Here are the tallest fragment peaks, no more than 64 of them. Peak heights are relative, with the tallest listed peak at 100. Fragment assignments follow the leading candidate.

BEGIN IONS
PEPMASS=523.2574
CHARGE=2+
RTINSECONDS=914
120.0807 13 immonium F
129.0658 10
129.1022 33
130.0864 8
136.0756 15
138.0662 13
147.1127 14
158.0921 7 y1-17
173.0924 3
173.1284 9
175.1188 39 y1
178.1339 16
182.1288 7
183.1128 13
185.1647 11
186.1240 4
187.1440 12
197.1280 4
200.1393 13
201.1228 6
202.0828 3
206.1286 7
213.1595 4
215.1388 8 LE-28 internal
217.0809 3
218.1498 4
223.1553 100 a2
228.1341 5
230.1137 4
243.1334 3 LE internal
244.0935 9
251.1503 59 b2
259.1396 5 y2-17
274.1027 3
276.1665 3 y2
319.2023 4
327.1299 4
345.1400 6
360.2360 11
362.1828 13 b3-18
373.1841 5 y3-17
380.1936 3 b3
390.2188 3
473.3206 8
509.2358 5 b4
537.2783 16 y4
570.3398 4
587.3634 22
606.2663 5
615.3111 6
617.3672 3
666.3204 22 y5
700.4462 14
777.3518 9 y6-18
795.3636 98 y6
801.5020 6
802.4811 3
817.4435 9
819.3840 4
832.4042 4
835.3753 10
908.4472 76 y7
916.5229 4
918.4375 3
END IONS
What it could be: {"HLEEFNTR": 0.99}
Modifications: none
Chemical formula: C45H68N14O15
Precursor error: +1.3 ppm
Bond coverage: 6 of 7
Precursor neutral mass: 1044.500 Da
Residues the ladder does not order: F5-N6

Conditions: Proteins were digested with trypsin. The fragmentation method was HCD, and the measurements were made on Q Exactive HF.